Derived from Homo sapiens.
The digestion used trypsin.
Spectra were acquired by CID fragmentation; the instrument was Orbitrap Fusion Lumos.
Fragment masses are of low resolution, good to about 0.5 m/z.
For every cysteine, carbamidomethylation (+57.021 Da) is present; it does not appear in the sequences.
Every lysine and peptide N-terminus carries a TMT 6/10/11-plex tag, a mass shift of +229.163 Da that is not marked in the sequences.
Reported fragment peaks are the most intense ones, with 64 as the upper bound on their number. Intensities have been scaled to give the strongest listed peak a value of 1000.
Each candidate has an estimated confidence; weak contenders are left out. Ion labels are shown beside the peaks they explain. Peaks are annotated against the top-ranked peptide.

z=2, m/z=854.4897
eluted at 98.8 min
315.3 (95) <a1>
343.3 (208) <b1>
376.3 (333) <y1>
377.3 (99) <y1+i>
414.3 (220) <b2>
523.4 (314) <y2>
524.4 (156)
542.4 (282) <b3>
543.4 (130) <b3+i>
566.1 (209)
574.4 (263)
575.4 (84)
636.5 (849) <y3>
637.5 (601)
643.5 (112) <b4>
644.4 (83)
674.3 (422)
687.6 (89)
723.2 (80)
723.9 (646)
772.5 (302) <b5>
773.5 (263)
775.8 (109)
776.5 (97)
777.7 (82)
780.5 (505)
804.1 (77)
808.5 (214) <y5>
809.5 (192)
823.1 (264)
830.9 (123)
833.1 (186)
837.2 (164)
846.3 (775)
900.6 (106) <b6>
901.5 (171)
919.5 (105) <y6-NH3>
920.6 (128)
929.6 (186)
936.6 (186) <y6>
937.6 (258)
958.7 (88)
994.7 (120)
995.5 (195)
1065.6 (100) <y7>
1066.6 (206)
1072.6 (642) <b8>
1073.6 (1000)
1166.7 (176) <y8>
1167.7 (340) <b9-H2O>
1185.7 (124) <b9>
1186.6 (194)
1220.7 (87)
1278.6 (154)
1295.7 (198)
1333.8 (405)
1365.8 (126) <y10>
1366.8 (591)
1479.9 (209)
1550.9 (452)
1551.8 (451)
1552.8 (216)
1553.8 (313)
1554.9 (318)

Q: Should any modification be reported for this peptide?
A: None to report.

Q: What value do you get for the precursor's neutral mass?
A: Applying (m/z − 1.00728) × 2 yields 1706.965 Da.

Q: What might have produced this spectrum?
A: LAQTEQGDIFK
Confidence: very high
Competing matches: none found